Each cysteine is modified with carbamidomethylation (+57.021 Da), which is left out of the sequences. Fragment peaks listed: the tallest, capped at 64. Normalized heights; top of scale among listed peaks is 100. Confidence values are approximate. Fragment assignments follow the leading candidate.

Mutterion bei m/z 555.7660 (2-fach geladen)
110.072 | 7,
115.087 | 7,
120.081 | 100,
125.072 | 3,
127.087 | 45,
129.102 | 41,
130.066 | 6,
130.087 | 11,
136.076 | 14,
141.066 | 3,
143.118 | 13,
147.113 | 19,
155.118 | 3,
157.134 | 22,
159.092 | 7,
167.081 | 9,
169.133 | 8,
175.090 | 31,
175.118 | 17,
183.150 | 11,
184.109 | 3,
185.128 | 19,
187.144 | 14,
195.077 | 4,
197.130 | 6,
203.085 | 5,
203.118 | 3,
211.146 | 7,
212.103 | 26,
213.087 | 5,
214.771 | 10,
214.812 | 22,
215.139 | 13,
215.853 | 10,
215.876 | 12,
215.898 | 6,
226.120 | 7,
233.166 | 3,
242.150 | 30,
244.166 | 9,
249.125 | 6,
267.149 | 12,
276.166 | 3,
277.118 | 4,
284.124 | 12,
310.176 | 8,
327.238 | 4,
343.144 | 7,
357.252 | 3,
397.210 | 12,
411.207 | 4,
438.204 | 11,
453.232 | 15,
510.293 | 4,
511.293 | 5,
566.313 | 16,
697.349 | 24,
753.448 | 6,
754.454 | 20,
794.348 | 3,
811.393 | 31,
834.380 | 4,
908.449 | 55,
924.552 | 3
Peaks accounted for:
175.12: y1 +R
453.23: y3 +MF
566.31: y4 +L
697.35: y5 +M
811.39: y6 +N
908.45: y7 +P
203.09: b2 +AM
175.09: a2
343.14: int. MPN
120.08: immonium F
Proposed sequence: AMPNMLMFR
Confidence: almost certain, 99%
Elemental formula: C48H79N13O11S3
Monoisotopic mass: 1109.5184 Da
Precursor mass error: -0.9 ppm
Matched intensity: 35%
Precursor neutral mass: 1109.517 Da
Residues the ladder does not order: A1-M2, M7-F8

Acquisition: The sample was obtained from Brachypodium distachyon. The study looks for proteins that interact with the Brachypodium distachyon Regulator of Stress and Flowering protein (BdRFS) in healthy leaf tissue. An N-terminally His-SUMO-tagged BdRFS, truncated by its first 45 residues to make it soluble, was used as bait for co-immunoprecipitation, and the eluted proteins were identified by LC-MS/MS. Sample conditions: material: leaf; health: healthy; extract: co-immunoprecipitation eluate, in-gel trypsin digest. The proteins had been digested by trypsin. These spectra were measured on Q Exactive HF. Multiply charged fragments may be listed at their singly charged m/z, since the data were charge-deconvoluted.